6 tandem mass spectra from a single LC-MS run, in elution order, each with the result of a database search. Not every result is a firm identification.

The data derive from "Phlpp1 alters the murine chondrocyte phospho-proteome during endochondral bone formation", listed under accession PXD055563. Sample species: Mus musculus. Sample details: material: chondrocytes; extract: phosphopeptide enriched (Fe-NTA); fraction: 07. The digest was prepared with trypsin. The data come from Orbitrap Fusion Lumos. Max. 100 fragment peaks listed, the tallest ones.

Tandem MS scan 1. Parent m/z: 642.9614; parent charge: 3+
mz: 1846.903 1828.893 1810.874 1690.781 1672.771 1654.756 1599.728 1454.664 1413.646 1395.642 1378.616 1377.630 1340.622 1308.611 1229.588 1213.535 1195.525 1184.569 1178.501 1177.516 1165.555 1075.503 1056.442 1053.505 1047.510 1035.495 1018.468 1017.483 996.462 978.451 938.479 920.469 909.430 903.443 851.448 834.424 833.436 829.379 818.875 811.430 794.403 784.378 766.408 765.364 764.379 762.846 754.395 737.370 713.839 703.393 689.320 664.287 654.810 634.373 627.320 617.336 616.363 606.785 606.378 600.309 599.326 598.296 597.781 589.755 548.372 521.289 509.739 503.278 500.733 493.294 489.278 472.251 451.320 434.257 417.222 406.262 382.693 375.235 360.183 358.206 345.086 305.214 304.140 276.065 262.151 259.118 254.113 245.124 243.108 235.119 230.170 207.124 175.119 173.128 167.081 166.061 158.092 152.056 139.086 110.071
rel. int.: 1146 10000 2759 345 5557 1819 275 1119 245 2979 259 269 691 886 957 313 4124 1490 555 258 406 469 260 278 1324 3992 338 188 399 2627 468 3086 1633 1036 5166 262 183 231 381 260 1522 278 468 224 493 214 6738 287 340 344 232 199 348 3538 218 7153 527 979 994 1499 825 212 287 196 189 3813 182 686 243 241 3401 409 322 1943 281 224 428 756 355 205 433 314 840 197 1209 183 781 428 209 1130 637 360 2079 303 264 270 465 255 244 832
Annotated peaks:
H immonium 110.071
y1-NH3 158.092
y1 175.119
int(PH-CO) 207.124
int(PH) 235.119
int(QN) 243.108
y2-NH3 245.124
y2 262.151
int(C(+57.02)D) 276.065
whole tag 305.214
y3-NH3 358.206
y3 375.235
a1 406.262
y7-H2O++ 417.222
b1 434.257
y4-NH3 472.251
y4 489.278
a2 493.294
b2-H2O 503.278
b2 521.289
y5-H2O 599.326
y5-NH3 600.309
a3 606.378
b8-H3PO4++ 606.785
b3-H2O 616.363
y5 617.336
b3 634.373
y11-H3PO4++ 654.810
y6-NH3 737.370
y6 754.395
a4 766.408
b11-H3PO4++ 784.378
b4 794.403
y7-H2O 833.436
y7-NH3 834.424
y7 851.448
b5 909.430
y8-H3PO4 920.469
b6-H3PO4 978.451
y9-H3PO4 1035.495
b7-H3PO4 1075.503
y10-H3PO4 1195.525
y11-H3PO4 1308.611
b9-H3PO4 1340.622
y12-H3PO4 1395.642
b10-H3PO4 1454.664
Rank 1: (+304.21)-ESLC(+57.02)DS(+79.97)PHQNLSR
Match confidence: high, 99%

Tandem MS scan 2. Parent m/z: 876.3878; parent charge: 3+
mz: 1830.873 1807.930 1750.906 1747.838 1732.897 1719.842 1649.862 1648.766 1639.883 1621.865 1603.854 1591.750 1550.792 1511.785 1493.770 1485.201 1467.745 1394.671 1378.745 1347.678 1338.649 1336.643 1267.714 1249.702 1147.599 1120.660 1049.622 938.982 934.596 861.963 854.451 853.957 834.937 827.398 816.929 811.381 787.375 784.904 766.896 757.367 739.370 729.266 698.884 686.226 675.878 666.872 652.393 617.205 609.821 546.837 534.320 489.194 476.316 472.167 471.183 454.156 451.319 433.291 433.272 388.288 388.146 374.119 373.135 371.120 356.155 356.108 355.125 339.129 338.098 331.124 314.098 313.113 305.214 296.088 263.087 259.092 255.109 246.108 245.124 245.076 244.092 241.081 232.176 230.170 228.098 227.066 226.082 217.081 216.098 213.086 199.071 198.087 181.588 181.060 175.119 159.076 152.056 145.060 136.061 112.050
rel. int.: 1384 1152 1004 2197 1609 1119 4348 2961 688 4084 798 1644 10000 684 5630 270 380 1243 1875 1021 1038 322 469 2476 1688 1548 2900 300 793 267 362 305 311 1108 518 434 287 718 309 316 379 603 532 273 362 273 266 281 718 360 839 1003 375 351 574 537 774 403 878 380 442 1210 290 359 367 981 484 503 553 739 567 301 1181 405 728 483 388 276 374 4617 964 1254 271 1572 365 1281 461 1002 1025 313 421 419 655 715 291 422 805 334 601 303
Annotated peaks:
int(GS) 145.060
int(TG) 159.076
int(SQ-H2O) 198.087
int(SQ) 216.098
int(TGS-H2O) 228.098
int(EE-H2O) 241.081
int(QD) 244.092
y2-H2O 245.076
int(TGS) 246.108
int(EE) 259.092
y2 263.087
whole tag 305.214
int(SQD-H2O) 313.113
int(SQD) 331.124
int(QDE-H2O) 355.125
int(QDE) 373.135
y3-H2O 374.119
int(GSQD) 388.146
b1 433.272
b2++ 433.291
b5++ 609.821
y5-H2O 617.205
b8-H2O++ 787.375
b3-H3PO4 934.596
b4-H3PO4 1049.622
b5-H3PO4 1120.660
b4 1147.599
b6-H3PO4 1249.702
b6 1347.678
b7-H3PO4 1378.745
b8-H3PO4 1493.770
b9-H3PO4 1550.792
b8 1591.750
b9 1648.766
b10-H3PO4 1649.862
a10 1719.842
b10 1747.838
b11-H3PO4 1750.906
b12-H3PO4 1807.930
b11-H2O 1830.873
Rank 1: (+304.21)-QK(+304.21)S(+79.97)DAEEDGVTGSQDEED
Match confidence: high, 99%

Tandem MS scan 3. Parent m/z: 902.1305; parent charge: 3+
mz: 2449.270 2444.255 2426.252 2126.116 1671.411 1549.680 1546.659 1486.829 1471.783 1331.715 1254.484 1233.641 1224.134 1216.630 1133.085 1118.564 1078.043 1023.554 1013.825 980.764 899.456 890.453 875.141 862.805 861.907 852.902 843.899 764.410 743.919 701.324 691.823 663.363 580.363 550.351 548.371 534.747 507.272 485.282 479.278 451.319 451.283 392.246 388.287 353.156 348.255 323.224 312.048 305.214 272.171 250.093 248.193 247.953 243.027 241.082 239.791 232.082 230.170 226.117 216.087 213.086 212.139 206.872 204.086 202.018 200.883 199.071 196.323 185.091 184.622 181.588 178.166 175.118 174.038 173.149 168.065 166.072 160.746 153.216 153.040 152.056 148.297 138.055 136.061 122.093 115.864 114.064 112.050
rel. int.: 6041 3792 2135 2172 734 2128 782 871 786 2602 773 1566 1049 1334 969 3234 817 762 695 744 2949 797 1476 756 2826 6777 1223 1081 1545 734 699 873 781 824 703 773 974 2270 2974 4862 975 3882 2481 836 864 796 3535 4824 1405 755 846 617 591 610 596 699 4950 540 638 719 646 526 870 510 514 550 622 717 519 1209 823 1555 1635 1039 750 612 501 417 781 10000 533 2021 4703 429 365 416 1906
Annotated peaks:
whole tag 305.214
b1 392.246
a2 451.283
y1 451.319
b2 479.278
y4++ 550.351
y2 580.363
b4 663.363
y8++ 743.919
b5 764.410
b7-H3PO4 890.453
b9-H3PO4 1118.564
y8 1486.829
y15-H3PO4 2126.116
Rank 1: (+304.21)-SSPSTGS(+79.97)LDSGNESK(+304.21)EK(+304.21) at M+2
Match confidence: fairly high, 90%
Lower-ranked matches: (+304.21)-SSPST(+79.97)GSLDSGNESK(+304.21)EK(+304.21) at M+2 (very low, 5%)
These differ only in where the modification sits.

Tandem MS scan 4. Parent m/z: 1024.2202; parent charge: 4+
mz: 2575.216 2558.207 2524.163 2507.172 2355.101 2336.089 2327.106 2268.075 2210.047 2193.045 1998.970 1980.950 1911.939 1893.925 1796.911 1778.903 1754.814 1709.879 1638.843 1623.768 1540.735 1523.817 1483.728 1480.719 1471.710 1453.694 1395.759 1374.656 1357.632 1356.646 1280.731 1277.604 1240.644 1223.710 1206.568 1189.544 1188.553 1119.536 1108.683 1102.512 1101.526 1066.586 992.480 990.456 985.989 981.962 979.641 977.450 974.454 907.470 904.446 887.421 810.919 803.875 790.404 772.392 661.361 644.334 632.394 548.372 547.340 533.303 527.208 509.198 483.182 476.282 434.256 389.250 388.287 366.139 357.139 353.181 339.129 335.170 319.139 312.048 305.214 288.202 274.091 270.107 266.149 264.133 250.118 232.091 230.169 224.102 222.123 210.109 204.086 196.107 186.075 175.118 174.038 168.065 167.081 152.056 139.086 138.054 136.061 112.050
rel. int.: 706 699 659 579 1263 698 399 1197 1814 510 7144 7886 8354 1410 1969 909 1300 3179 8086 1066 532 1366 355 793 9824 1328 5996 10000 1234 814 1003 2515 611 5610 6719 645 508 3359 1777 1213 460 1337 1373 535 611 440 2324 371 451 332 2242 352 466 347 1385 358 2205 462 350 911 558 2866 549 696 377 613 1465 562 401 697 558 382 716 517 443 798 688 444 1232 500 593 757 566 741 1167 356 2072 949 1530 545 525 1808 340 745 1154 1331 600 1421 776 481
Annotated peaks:
y1 175.118
int(PPA) 266.149
int(PN(+0.98)G) 270.107
y2 288.202
whole tag 305.214
int(SPPA) 353.181
int(SPN(+0.98)G) 357.139
y3 389.250
b1 434.256
y4 476.282
y5 533.303
b2 547.340
y6-NH3 644.334
y6 661.361
y7-H2O 772.392
y7 790.404
b9-H2O++ 810.919
y8-NH3 887.421
y8 904.446
y9-NH3 974.454
b3 979.641
y10-H2O 1101.526
y10-NH3 1102.512
b4 1108.683
y10 1119.536
y11-H2O 1188.553
y11-NH3 1189.544
y11 1206.568
b5 1223.710
y12 1277.604
b6 1280.731
y13-H2O 1356.646
y13-NH3 1357.632
y13 1374.656
b7 1395.759
y14-H2O 1453.694
y14 1471.710
b8 1523.817
y15-H2O 1540.735
b9 1638.843
b10 1709.879
b11-H2O 1778.903
b11 1796.911
b12-H2O 1893.925
b12 1911.939
b13-H2O 1980.950
b13 1998.970
b15-H2O 2193.045
b16 2268.075
Rank 1: (+304.21)-EIK(+304.21)EDGDQDASDSPN(+0.98)GS(+79.97)TSPPASQSNEQGSTLR
Match confidence: medium, 80%
Lower-ranked matches: (+304.21)-EIK(+304.21)EDGDQDASDSPNGSTS(+79.97)PPASQSNEQGSTLR at M+1 (very low, 10%)

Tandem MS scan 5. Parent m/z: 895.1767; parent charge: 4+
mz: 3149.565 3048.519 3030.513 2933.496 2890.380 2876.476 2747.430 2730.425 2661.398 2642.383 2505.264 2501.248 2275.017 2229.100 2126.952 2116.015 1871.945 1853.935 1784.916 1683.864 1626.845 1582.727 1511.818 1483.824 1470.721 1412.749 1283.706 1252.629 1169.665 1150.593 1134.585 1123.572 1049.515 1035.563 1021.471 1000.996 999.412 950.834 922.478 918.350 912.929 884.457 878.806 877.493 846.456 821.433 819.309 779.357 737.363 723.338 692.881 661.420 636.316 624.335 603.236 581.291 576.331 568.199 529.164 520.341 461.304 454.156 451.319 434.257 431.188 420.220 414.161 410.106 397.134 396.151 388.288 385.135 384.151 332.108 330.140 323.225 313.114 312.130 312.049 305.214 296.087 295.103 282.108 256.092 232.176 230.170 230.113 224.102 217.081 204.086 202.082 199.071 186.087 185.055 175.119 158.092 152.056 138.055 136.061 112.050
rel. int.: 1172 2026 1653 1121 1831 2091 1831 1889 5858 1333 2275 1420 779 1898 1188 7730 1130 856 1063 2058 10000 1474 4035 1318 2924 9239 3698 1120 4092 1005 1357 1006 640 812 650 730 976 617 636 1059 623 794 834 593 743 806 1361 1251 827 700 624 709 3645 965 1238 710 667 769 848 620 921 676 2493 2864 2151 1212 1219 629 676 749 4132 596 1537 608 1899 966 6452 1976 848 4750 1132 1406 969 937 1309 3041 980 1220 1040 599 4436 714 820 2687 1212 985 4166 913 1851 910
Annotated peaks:
int(DT-H2O) 199.071
y2-H2O 202.082
int(DT) 217.081
whole tag 305.214
y3-H2O 330.140
int(SED) 332.108
y4-H3PO4 431.188
b1 434.257
int(K(+304.21)S) 520.341
y4 529.164
b5-H2O++ 576.331
y6-H3PO4 603.236
b3 636.316
int(DIK(+304.21)) 661.420
b4 737.363
y8-H3PO4 819.309
b13++ 1000.996
b14-H2O++ 1049.515
b5 1169.665
b6 1283.706
b7 1412.749
a8 1483.824
b8 1511.818
b9 1626.845
b10 1683.864
b11 1784.916
b12-H2O 1853.935
b12 1871.945
b14 2116.015
b15 2229.100
b16 2661.398
b17-H2O 2730.425
Rank 1: (+304.21)-ESDTK(+304.21)NEVN(+0.98)GTSEDIK(+304.21)SEGDT(+79.97)QSN
Match confidence: fairly high, 90%

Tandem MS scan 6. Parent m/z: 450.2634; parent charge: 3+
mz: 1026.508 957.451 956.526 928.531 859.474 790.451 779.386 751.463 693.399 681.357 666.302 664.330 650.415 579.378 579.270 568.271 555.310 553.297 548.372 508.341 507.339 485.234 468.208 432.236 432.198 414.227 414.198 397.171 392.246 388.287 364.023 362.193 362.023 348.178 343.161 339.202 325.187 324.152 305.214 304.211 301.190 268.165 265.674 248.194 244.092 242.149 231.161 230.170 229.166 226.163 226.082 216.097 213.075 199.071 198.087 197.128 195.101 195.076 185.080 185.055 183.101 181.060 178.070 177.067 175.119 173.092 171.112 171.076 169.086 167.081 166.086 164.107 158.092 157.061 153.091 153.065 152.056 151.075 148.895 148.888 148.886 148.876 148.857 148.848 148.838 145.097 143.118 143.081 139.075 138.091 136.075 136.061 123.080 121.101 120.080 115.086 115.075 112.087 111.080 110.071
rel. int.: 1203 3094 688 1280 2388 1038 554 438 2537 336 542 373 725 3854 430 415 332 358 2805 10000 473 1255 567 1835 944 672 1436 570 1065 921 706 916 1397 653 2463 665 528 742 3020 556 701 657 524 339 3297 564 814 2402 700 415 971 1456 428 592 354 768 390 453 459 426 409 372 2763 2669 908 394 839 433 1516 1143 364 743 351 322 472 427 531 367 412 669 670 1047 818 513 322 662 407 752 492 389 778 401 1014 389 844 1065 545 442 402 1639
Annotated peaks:
a2 216.097
b2-H2O 226.082
y1++ 226.163
int(VAA) 242.149
b2 244.092
whole tag 305.214
b3 343.161
b4-NH3 397.171
b4 414.198
b5-NH3 468.208
b5 485.234
y2 508.341
y3 579.378
y4 650.415
b7-H2O 681.357
y5 751.463
Rank 1: NEVAALTAAGK(+304.21)
Match confidence: high, 99%